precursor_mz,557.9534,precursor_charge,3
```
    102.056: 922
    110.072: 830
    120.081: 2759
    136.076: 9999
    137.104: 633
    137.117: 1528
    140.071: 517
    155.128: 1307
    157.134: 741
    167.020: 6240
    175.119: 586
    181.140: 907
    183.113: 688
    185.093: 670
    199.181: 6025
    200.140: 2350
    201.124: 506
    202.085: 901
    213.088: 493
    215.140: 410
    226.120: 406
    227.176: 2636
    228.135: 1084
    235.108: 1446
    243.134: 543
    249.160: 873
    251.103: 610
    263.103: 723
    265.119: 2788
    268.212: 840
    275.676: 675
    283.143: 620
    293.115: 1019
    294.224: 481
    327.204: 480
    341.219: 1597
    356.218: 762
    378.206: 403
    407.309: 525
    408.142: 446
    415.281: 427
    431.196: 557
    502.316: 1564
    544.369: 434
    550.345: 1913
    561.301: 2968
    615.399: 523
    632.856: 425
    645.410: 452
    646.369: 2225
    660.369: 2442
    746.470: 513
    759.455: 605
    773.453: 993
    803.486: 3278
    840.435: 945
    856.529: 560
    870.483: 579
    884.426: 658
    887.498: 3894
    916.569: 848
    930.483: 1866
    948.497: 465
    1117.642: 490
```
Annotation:
102.056: imm(E)
110.072: imm(H)
120.081: imm(F)
136.076: imm(Y)
181.140: y1
265.119: a2
293.115: b2
294.224: y2
407.309: y3
408.142: b3
544.369: y4
632.856: y11 2+
645.410: y5
746.470: y6
803.486: y7
916.569: y8
1117.642: y10
Putative IDs:
1) YEDFSNLGTTHLLR[Label:13C(6)] | almost certain
Molecular formula: C68[13C]6H112N20O24; Calculated monoisotopic mass: 1670.8360 Da; Error: +1.4 ppm; Intensity explained: 31%; From protein: Cytochrome b-c1 complex subunit 2, mitochondrial (UQCRC2, P22695); Precursor neutral mass: 1670.838 Da; Residues whose order the peaks leave open: Y1-E2, S5-N6

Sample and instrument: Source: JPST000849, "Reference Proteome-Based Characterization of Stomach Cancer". The sample was prepared from Homo sapiens. The digest was prepared with trypsin. Instrument: Q Exactive; fragmentation: HCD.